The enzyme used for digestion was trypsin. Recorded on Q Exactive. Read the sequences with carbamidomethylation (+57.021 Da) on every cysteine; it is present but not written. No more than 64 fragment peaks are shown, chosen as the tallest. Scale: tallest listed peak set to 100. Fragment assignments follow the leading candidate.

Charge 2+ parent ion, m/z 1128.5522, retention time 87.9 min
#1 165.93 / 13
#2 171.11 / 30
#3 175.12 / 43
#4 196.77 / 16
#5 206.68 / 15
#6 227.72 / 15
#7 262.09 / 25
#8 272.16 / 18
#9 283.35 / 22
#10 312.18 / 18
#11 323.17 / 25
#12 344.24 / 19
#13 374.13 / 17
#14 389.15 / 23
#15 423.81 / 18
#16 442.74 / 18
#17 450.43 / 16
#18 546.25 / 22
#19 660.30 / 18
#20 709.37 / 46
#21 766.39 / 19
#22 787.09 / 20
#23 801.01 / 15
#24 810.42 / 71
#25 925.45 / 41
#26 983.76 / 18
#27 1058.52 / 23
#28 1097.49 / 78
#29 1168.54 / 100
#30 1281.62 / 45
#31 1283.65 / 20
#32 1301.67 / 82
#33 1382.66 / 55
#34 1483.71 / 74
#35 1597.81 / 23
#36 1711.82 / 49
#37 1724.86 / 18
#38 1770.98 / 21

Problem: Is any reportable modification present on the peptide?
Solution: Nope.

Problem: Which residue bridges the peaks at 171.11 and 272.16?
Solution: Delta = 101.05; match: threonine (T) (residue mass 101.05).

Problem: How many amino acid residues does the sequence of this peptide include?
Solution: Peptide length = 21 residues.

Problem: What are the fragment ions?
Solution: {"y1 +R": 175.12, "y2 +H": 312.18, "y6": 709.37, "y7 +T": 810.42, "y8 +D": 925.45, "y10 +GD": 1097.49, "y11 +A": 1168.54, "y12 +L": 1281.62, "y13 +T": 1382.66, "y14 +T": 1483.71, "y16 +DL": 1711.82, "b2 +AV": 171.11, "b3 +T": 272.16, "b6 +CID": 660.30, "internal TC": 262.09, "internal CID": 389.15}

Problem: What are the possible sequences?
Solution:
- AVTCIDLTTLAGDDTPSNVHR | 0.99

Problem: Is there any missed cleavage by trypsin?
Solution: No.

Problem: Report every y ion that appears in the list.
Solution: y1, y2, y6, y7, y8, y10, y11, y12, y13, y14 and y16.

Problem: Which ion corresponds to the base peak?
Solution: The peak at m/z 1168.54 is y11: the last 11 residues (AGDDTPSNVHR), charge 1+.

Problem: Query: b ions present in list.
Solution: b2, b3 and b6.